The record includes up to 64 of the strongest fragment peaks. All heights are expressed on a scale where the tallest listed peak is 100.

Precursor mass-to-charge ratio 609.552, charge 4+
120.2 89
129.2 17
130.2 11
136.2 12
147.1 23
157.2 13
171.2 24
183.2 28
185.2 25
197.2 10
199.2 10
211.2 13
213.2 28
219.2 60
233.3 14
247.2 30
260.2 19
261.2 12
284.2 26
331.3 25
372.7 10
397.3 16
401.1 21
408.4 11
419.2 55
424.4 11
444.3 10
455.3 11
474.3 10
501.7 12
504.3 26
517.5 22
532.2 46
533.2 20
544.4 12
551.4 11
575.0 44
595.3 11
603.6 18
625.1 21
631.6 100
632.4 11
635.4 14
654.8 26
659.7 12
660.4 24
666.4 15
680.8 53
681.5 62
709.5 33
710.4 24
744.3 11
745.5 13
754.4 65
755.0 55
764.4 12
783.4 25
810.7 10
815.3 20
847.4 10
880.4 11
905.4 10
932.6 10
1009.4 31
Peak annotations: y1 +K at 147.1, y2 +I at 260.2, y3 +A at 331.3, y4 +I at 444.3, y6 +EH at 710.4, y7 +H at 847.4, y7++ at 424.4, y10++ +DAD at 575.0, y11++ +I at 631.6, y12++ +V at 680.8, y13++ +F at 754.4, y18++ at 1009.4, b4 at 419.2, b5 +L at 532.2, b7 +PD at 744.3, b8 +A at 815.3, b4-H2O at 401.1, a5 at 504.3, b12-H2O++ or y17+++ at 635.4, Imm-F at 120.2, b5 13C at 533.2
Proposed peptide: (ac)-DM(ox)GGLPDALFVIDADHEHIAIK, probability 0.75

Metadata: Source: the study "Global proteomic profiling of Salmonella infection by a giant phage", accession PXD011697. Peptides were produced with trypsin as the protease. Instrument of acquisition: Orbitrap Fusion Lumos. Fragment masses are of low resolution, good to about 0.5 m/z.